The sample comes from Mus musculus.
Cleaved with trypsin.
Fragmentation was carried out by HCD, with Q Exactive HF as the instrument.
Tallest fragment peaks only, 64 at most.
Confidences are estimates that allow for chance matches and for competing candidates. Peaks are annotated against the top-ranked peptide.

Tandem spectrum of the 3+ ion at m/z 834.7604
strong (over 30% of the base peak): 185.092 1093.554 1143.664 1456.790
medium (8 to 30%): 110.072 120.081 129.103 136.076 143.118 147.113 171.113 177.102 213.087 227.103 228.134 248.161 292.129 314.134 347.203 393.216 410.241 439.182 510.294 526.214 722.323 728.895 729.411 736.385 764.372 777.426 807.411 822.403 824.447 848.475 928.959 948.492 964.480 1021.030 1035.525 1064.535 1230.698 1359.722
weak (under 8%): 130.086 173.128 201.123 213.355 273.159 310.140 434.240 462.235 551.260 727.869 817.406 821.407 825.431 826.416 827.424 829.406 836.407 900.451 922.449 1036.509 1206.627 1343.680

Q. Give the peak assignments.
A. y1 +K 147.113; y2 +T 248.161; y4 +YV 510.294; y7 +NSI 824.447; y10 +PGD 1093.554; y11 +I 1206.627; y12 +H 1343.680; y13++ +Q 736.385; y15++ +GN(deam) 822.403; y17++ +GV 900.451; y18++ +G 928.959; y19++ +A 964.480; y20++ +I 1021.030; y21++ +S 1064.535; b2 +GL 171.113; b3 +G 228.134; b5 +FS 462.235; y1-H2O 129.103; y1-NH3 130.086; y8-NH3 922.449; y13-NH3++ 727.869; a2 143.118; a5 434.240; int. SI-CO 173.128; int. SI 201.123; int. GFS 292.129; immonium H 110.072; immonium F 120.081; immonium Y 136.076

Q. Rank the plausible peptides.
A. GLGFSIAGGVGN(deam)QHIPGDNSIYVTK (fairly confident)

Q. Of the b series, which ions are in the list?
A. b2, b3 and b5.

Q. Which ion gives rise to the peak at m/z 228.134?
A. The identity of the m/z 228.134 peak is b3: the first 3 residues (GLG), charge 1+.

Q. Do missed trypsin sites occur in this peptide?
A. There are none.